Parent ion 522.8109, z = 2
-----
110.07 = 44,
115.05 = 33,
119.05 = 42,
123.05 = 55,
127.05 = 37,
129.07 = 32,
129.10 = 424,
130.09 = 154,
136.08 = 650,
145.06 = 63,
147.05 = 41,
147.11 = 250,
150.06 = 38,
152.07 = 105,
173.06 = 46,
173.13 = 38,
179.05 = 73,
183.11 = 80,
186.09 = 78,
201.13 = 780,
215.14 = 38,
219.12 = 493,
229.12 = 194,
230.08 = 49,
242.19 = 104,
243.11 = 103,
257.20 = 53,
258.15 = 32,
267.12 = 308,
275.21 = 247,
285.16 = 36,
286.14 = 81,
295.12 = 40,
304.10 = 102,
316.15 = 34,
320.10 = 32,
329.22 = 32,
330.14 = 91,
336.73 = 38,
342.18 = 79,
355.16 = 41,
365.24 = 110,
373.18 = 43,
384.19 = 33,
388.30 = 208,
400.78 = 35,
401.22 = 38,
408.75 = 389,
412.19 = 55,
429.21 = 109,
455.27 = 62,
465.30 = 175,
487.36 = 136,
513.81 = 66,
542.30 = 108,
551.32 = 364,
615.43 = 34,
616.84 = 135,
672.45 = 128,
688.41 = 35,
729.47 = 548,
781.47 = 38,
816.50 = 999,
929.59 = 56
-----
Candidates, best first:
1. DLSGGQVLKK 0.99
Modifications: none
Bond coverage: 9 of 9
Measured neutral mass: 1043.607 Da
Order taken from the database: none
Peak identities:
-----
110.07 = 44 "unknown",
115.05 = 33 "int GG",
119.05 = 42 "unknown",
123.05 = 55 "unknown",
127.05 = 37 "int SG-H2O",
129.07 = 32 "unknown",
129.10 = 424 "y_1-H2O",
130.09 = 154 "y_1-NH3",
136.08 = 650 "unknown",
145.06 = 63 "int SG",
147.05 = 41 "unknown",
147.11 = 250 "y_1",
150.06 = 38 "unknown",
152.07 = 105 "unknown",
173.06 = 46 "unknown",
173.13 = 38 "unknown",
179.05 = 73 "unknown",
183.11 = 80 "unknown",
186.09 = 78 "int GQ",
201.13 = 780 "a_2",
215.14 = 38 "unknown",
219.12 = 493 "unknown",
229.12 = 194 "b_2",
230.08 = 49 "unknown",
242.19 = 104 "int LK",
243.11 = 103 "int GGQ",
257.20 = 53 "y_2-H2O",
258.15 = 32 "int LSG",
267.12 = 308 "unknown",
275.21 = 247 "y_2",
285.16 = 36 "int GQV",
286.14 = 81 "unknown",
295.12 = 40 "unknown",
304.10 = 102 "unknown",
316.15 = 34 "b_3",
320.10 = 32 "unknown",
329.22 = 32 "unknown",
330.14 = 91 "int SGGQ",
336.73 = 38 "y_6^2+",
342.18 = 79 "int GGQV",
355.16 = 41 "b_4-H2O",
365.24 = 110 "y_7^2+",
373.18 = 43 "b_4",
384.19 = 33 "unknown",
388.30 = 208 "y_3",
400.78 = 35 "unknown",
401.22 = 38 "unknown",
408.75 = 389 "y_8^2+",
412.19 = 55 "b_5-H2O",
429.21 = 109 "unknown",
455.27 = 62 "unknown",
465.30 = 175 "y_9^2+",
487.36 = 136 "y_4",
513.81 = 66 "parent-H2O^2+",
542.30 = 108 "unknown",
551.32 = 364 "unknown",
615.43 = 34 "y_5",
616.84 = 135 "unknown",
672.45 = 128 "y_6",
688.41 = 35 "unknown",
729.47 = 548 "y_7",
781.47 = 38 "unknown",
816.50 = 999 "y_8",
929.59 = 56 "y_9"
-----

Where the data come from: The sample was sourced from Homo sapiens. For these spectra the fragmentation method was HCD.